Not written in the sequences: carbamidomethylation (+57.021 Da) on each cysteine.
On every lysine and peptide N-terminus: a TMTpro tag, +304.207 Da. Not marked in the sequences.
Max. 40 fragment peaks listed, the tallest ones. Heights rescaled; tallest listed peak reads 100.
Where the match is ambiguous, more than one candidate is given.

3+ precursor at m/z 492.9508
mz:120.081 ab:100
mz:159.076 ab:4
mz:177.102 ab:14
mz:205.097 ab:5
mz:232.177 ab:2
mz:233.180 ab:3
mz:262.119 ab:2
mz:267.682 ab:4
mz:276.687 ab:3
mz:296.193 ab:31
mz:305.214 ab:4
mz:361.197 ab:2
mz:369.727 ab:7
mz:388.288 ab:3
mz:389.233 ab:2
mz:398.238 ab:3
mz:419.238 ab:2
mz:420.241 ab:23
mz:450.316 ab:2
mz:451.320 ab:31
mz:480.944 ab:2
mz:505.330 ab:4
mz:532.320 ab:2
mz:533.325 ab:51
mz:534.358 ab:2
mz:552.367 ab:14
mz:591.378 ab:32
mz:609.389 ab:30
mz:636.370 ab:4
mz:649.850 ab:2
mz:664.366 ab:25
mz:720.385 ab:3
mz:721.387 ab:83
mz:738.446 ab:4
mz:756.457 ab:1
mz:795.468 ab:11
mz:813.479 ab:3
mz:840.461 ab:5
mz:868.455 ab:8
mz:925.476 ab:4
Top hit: DLMGFGTK
Confidence in the match: high
Modifications: only the fixed ones | Elemental formula: C54[13C]14H111N11[15N]4O18S | Matched intensity: 95% | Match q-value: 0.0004 | Protein's organism: Mus musculus | Observed mass: 1475.831 Da
Peak labels:
mz:120.081 ab:100 [imm(F)]
mz:159.076 ab:4 [internal GT]
mz:177.102 ab:14 [internal GF-CO]
mz:205.097 ab:5 [internal GF]
mz:232.177 ab:2 [unknown]
mz:233.180 ab:3 [unknown]
mz:262.119 ab:2 [internal GFG]
mz:267.682 ab:4 [y2-H2O^2]
mz:276.687 ab:3 [y2^2]
mz:296.193 ab:31 [y3-H2O^2]
mz:305.214 ab:4 [cleaved tag]
mz:361.197 ab:2 [unknown]
mz:369.727 ab:7 [y4-H2O^2]
mz:388.288 ab:3 [unknown]
mz:389.233 ab:2 [unknown]
mz:398.238 ab:3 [y5-H2O^2]
mz:419.238 ab:2 [unknown]
mz:420.241 ab:23 [b1]
mz:450.316 ab:2 [unknown]
mz:451.320 ab:31 [y1]
mz:480.944 ab:2 [unknown]
mz:505.330 ab:4 [a2]
mz:532.320 ab:2 [unknown]
mz:533.325 ab:51 [b2]
mz:534.358 ab:2 [y2-H2O]
mz:552.367 ab:14 [y2]
mz:591.378 ab:32 [y3-H2O]
mz:609.389 ab:30 [y3]
mz:636.370 ab:4 [a3]
mz:649.850 ab:2 [unknown]
mz:664.366 ab:25 [b3]
mz:720.385 ab:3 [unknown]
mz:721.387 ab:83 [b4]
mz:738.446 ab:4 [y4-H2O]
mz:756.457 ab:1 [y4]
mz:795.468 ab:11 [y5-H2O]
mz:813.479 ab:3 [y5]
mz:840.461 ab:5 [a5]
mz:868.455 ab:8 [b5]
mz:925.476 ab:4 [b6]

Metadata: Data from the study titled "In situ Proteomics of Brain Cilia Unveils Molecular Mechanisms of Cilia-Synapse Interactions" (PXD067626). Source species: Mus musculus. The sample was digested using trypsin. Fragment ions were generated by HCD.